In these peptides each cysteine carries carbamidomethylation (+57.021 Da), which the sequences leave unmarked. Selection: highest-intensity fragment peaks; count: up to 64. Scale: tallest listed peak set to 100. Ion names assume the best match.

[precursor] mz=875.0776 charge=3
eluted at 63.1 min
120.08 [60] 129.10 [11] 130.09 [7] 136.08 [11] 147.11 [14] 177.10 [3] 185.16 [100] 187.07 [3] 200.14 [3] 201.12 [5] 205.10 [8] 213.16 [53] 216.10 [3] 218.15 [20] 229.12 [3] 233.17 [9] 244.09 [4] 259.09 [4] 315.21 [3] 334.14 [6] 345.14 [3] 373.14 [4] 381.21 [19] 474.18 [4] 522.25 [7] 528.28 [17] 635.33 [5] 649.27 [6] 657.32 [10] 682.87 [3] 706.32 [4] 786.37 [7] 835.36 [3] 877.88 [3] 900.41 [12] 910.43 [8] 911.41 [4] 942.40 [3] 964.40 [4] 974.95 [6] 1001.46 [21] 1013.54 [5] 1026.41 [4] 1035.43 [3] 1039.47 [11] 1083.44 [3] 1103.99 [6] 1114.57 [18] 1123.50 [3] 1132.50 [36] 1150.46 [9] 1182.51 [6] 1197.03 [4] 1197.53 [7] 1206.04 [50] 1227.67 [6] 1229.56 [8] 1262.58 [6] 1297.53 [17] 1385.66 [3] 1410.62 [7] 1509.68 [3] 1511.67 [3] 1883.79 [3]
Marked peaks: 120.08: immonium F | 129.10: y1-18 | 130.09: y1-17 | 136.08: immonium Y | 147.11: y1 | 177.10: int. FG-28 | 185.16: a2 | 187.07: int. GE | 200.14: y2-18 | 201.12: y2-17 | 205.10: int. FG | 213.16: b2 | 216.10: int. TN | 218.15: y2 | 229.12: int. DI | 244.09: int. NE | 259.09: int. EE | 334.14: int. FGE | 345.14: int. TNE | 373.14: int. NEE | 381.21: y3 | 474.18: int. TNEE | 528.28: y4 | 657.32: y5 | 786.37: y6 | 900.41: y7 | 910.43: y15(2+) | 974.95: y16(2+) | 1001.46: y8 | 1039.47: y17(2+) | 1103.99: y18(2+) | 1123.50: y19-18(2+) | 1132.50: y19(2+) | 1197.03: y20-18(2+) | 1197.53: y20-17(2+) | 1206.04: y20(2+) | 1229.56: y10 | 1262.58: y21(2+) | 1385.66: y12 | 1509.68: b13
Proposed peptides:
1. VLFGEEEYRDGVDITNEEFYAK, 0.99
Mods: none
Formula: C118H171N27O41
Error: -0.6 ppm
Intensity explained: 80%
Backbone bonds with an ion: 18 of 21
Protein: DegV family EDD domain-containing protein (GQ588_11935, A0A857DLL1)
Order not shown by the fragments: Y8-D10, G11-V12

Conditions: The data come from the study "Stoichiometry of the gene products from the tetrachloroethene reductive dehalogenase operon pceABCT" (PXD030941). Sample organism: Dehalobacter restrictus. Enzyme: trypsin. Acquisition details: instrument Orbitrap Exploris 480, fragmentation HCD.